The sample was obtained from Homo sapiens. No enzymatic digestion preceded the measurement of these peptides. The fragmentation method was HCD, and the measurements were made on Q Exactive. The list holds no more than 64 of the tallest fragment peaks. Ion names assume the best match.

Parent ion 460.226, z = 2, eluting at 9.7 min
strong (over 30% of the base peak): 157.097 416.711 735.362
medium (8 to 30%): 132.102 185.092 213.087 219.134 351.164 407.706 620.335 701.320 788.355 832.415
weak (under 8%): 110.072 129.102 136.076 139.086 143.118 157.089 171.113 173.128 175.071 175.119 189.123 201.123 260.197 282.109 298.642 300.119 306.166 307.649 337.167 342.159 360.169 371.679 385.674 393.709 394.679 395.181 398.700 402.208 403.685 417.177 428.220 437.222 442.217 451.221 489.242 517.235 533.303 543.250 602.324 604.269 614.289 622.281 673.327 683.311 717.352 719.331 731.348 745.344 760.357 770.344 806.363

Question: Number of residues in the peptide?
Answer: Its length is 9 residues.

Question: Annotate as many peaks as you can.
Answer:
y1	132.102
y2	219.134
y3	306.166
y5	533.303
y6	620.335
y7	735.362
y8	832.415
y8^2+	416.711
b2	185.092
b3	300.119
b5	543.250
b6	614.289
b6^2+	307.649
b7	701.320
b7^2+	351.164
b8	788.355
b8^2+	394.679
y2-18	201.123
y6-18	602.324
y7-18	717.352
y8-18^2+	407.706
b3-18	282.109
b6-18^2+	298.642
b7-18	683.311
b7-18^2+	342.159
b8-18	770.344
b8-18^2+	385.674
a2	157.097
a7	673.327
a8	760.357
prec-18^2+	451.221
int. SS	175.071
int. PD	213.087
int. SRAS	402.208
b8^2+ 13C	395.181

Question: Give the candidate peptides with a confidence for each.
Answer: SPDSRASSL
Probability correct: 0.99

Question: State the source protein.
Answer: LIM domain and actin-binding protein 1 (LIMA1, Q9UHB6), residues 362 to 370.

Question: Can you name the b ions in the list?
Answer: b2, b3, b5, b6, b7 and b8.